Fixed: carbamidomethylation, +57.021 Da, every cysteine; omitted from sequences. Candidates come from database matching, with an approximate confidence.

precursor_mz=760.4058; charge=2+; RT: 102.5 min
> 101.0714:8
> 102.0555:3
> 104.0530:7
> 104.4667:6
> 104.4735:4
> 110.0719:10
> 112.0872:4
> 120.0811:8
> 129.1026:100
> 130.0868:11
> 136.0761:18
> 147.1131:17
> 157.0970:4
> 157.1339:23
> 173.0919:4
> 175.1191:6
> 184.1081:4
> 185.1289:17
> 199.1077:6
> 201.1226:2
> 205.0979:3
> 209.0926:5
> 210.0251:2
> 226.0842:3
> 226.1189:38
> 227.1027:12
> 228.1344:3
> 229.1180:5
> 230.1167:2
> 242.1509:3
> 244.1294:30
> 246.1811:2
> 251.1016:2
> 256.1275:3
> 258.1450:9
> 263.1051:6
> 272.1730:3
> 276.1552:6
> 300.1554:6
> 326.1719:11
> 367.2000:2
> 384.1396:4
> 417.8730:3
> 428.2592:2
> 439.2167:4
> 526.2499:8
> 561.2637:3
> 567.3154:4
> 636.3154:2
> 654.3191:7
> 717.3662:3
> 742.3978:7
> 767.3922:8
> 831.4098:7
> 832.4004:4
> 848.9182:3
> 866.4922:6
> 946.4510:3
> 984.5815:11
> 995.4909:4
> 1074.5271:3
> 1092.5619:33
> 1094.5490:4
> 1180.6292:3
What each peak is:
- 101.0714: imm Q
- 102.0555: imm E
- 129.1026: y1-18
- 130.0868: y1-17
- 136.0761: imm Y
- 147.1131: y1
- 157.1339: a2
- 185.1289: b2
- 258.1450: y2-18
- 276.1552: y2
- 300.1554: b3
- 326.1719: internal-PEV
- 439.2167: y3
- 526.2499: y4
- 567.3154: internal-PEVLQ
- 654.3191: y5
- 767.3922: y6
- 866.4922: b8
- 995.4909: y8
- 1074.5271: y9-18
- 1092.5619: y9
Ranking:
* ALDKPEVLQSYEK (confidence 0.99)
Mods: none
Elemental formula: C68H110N16O23
Calculated mass: 1518.7930 Da
Mass error: +2.7 ppm
Intensity explained: 55%
Backbone bonds with an ion: 10 of 12
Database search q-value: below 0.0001
Organism: Bordetella bronchiseptica

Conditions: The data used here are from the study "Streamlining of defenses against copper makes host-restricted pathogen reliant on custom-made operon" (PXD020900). Source species: Bordetella bronchiseptica. Experimental condition: material: cells; medium: Stainer-Scholte medium. Proteolysis was carried out with trypsin. Instrument = Q Exactive.